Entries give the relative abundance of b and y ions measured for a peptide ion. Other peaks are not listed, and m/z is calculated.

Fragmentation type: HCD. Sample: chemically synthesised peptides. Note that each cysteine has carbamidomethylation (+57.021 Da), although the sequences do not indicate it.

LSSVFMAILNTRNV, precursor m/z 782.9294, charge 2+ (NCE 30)
201.123   130 b2+
232.129   30 y2+
288.155   100 b3+
387.224   70 b4+
388.230   100 y3+
489.278   220 y4+
516.287   110 y9++
603.321   629 y5+
665.333   40 b6+
716.405   899 y6+
736.370   70 b7+
829.489   769 y7+
849.454   50 b8+
900.526   989 y8+
1031.567   859 y9+
1178.635   999 y10+
1277.703   90 y11+
1333.730   60 b12+
1364.735   100 y12+

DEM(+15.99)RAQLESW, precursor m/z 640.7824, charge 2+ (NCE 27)
205.097   599 y1+
245.077   30 b2+
292.129   999 y2+
374.158   60 b6++
421.172   60 y3+
430.700   90 b7++
495.221   90 b8++
534.256   50 y4+
538.737   70 b9++
548.213   40 b4+
619.250   90 b5+
662.314   20 y5+
747.309   360 b6+
860.393   370 b7+
889.453   30 y7+
989.436   889 b8+
1036.488   30 y8+
1076.468   430 b9+

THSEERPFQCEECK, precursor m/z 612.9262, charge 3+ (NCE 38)
147.113   280 y1+
239.114   999 b2+
307.143   649 y2+
326.146   70 b3+
370.670   10 b6++
436.186   60 y3+
455.188   20 b4+
492.730   20 b8++
549.223   20 y8++
556.760   50 b9++
565.229   40 y4+
584.231   10 b5+
627.274   30 y9++
636.775   50 b10++
691.795   90 y10++
701.296   40 b11++
725.259   80 y5+
740.332   20 b6+
756.316   60 y11++
799.832   330 y12++
853.318   20 y6+
868.362   10 y13++
1000.386   20 y7+
1097.439   80 y8+
1112.512   10 b9+

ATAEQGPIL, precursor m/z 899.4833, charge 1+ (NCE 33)
173.092   330 b2+
244.129   80 b3+
245.186   130 y2+
342.239   999 y3+
373.172   529 b4+
399.260   529 y4+
501.230   240 b5+
527.319   280 y5+
558.252   400 b6+
655.305   50 b7+
768.389   70 b8+

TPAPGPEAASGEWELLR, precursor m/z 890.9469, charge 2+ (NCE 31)
175.119   50 y1+
199.108   150 b2+
270.145   110 b3+
288.203   20 y2+
367.198   30 b4+
401.287   40 y3+
424.219   40 b5+
495.256   20 y8++
530.330   20 y4+
679.341   170 y12++
707.852   40 y13++
716.409   60 y5+
756.378   999 y14++
791.897   170 y15++
792.389   110 b9+
840.423   40 y16++
845.452   10 y6+
902.473   90 y7+
989.505   200 y8+
1060.542   200 y9+
1065.485   10 b12+
1131.579   160 y10+
1260.622   40 y11+
1357.675   110 y12+
1414.696   170 y13+
1511.749   250 y14+
1582.786   90 y15+

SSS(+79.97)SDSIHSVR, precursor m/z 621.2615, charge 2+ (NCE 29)
175.071   130 b2+
175.119   210 y1+
274.187   70 y2+
342.070   50 b3+
349.701   130 y6++
361.219   599 y3+
407.214   60 y7++
450.730   380 y8++
498.278   779 y4+
534.229   160 y9++
544.129   40 b5+
611.362   230 y5+
698.394   549 y6+
813.421   260 y7+
881.304   50 b8+
900.453   999 y8+
1067.452   50 y9+

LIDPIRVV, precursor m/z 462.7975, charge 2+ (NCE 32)
118.086   20 y1+
227.175   120 b2+
292.200   100 y5++
342.202   50 b3+
349.713   10 y6++
373.256   20 y3+
486.340   40 y4+
583.393   999 y5+
698.420   589 y6+
811.504   80 y7+

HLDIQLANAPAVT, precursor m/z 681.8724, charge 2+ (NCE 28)
110.071   20 imm. H
120.066   30 y1+
219.134   160 y2+
251.150   40 b2+
360.706   60 b6++
366.177   30 b3+
387.224   490 y4+
396.224   130 b7++
453.246   220 b8++
458.261   70 y5+
479.261   50 b4+
488.764   999 b9++
537.291   130 b10++
572.304   10 y6+
572.809   90 b11++
607.320   120 b5+
622.343   10 b12++
643.341   10 y7+
720.404   150 b6+
791.441   160 b7+
905.484   210 b8+
976.521   799 b9+
1144.611   270 b11+
1243.679   10 b12+